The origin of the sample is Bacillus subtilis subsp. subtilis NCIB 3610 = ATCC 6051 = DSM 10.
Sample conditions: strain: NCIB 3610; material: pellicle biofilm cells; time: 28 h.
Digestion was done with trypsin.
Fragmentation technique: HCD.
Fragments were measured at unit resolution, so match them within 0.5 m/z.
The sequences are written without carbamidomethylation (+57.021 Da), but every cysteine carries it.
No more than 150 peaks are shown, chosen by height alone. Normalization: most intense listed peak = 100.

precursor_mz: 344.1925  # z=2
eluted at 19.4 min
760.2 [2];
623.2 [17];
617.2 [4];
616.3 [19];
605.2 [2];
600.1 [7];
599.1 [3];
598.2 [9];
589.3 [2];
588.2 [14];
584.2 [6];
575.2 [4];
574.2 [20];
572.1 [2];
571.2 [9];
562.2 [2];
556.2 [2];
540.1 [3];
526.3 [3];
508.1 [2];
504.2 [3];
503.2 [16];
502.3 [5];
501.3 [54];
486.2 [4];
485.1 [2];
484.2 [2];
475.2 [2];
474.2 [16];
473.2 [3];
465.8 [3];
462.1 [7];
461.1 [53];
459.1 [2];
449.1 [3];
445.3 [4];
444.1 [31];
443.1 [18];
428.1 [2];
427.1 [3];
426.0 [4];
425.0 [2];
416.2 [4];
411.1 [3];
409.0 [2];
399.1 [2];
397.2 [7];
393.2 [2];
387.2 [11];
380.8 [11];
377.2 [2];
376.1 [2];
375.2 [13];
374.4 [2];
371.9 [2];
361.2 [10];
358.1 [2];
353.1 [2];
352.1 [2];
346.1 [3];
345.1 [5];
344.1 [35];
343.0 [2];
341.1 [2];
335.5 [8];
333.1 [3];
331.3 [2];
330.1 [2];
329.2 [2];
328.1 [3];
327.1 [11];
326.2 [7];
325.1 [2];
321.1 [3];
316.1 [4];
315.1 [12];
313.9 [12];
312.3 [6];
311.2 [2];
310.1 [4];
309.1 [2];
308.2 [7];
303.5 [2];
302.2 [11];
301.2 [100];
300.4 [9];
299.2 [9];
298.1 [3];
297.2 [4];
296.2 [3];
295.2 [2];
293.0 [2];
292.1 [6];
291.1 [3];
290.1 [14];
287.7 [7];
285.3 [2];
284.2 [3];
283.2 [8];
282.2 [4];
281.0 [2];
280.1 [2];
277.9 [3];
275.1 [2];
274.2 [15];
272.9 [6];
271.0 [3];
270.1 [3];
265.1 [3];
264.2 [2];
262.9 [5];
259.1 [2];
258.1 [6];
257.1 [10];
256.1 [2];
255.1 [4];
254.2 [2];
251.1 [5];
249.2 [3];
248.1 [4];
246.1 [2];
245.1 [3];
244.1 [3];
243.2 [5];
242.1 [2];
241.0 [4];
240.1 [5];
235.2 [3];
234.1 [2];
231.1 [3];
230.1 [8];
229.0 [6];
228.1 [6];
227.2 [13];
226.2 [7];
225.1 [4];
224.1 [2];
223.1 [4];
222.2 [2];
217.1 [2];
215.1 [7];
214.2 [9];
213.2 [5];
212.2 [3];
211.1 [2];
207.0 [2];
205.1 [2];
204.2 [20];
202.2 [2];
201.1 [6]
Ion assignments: y2-NH3 257.1 | y2 274.2 | b4 301.2 | y3 387.2 | y4 444.1 | y4 isotope 445.3 | y5 501.3 | y5 isotope 502.3 | y6 616.3 | y6 isotope 617.2
Candidate peptides:
1. ADGGLVR - highly likely, 90%
Calculated monoisotopic mass: 686.3711 Da; Precursor mass error: -1.0 ppm; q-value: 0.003; Protein: Uncharacterized oxidoreductase YvaG (yvaG, O32229); Protein's organism: Bacillus subtilis; Precursor neutral mass: 686.370 Da